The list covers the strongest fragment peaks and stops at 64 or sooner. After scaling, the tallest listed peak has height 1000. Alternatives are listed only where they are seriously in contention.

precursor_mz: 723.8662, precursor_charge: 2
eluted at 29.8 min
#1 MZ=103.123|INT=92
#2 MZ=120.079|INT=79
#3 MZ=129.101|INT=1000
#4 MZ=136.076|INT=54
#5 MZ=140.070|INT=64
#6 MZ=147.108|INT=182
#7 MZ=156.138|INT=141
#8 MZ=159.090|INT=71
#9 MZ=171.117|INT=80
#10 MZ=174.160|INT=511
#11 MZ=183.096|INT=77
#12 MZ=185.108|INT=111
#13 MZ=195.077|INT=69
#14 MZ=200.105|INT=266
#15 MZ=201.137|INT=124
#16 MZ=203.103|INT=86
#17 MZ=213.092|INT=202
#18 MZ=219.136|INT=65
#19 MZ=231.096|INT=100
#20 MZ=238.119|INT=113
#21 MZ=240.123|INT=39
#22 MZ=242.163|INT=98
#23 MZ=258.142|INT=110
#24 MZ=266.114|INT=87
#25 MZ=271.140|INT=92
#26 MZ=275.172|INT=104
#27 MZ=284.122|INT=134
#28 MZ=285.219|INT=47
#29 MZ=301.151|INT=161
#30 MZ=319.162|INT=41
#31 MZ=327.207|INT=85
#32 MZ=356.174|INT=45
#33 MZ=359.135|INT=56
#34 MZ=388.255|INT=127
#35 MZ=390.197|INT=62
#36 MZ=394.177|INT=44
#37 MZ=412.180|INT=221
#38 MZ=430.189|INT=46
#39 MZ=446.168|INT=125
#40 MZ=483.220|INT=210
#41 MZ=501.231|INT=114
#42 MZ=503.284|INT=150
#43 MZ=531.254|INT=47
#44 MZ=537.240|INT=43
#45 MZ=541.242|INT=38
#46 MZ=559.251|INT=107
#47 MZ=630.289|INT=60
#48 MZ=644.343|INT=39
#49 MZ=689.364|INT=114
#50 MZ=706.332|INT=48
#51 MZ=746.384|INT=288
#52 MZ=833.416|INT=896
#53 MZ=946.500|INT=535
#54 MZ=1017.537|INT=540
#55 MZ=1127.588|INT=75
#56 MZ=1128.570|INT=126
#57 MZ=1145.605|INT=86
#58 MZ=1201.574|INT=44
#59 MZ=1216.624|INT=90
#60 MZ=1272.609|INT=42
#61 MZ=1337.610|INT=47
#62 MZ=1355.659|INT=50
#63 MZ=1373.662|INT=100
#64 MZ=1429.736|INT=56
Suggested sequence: ETAQAISGWDLQK (0.99)
PTMs: none; Monoisotopic mass: 1445.7151 Da; Explained intensity: 65%; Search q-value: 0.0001; Neutral mass: 1445.718 Da; Stretches of unproven order: E1-T2, Q12-K13
Peak identities: 129.101 is y1-18, 159.090 is imm(W), 200.105 is AQ internal, 203.103 is a2, 231.096 is b2, 258.142 is y2-17, 271.140 is AQA internal, 275.172 is y2, 284.122 is b3-18, 301.151 is TAQ internal, 359.135 is GWD internal, 388.255 is y3, 412.180 is b4-18, 430.189 is b4, 446.168 is SGWD internal, 483.220 is b5-18, 501.231 is b5, 503.284 is y4, 689.364 is y5, 746.384 is y6, 833.416 is y7, 946.500 is y8, 1017.537 is y9, 1127.588 is y10-18, 1128.570 is y10-17, 1145.605 is y10, 1216.624 is y11

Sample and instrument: Protease used: trypsin.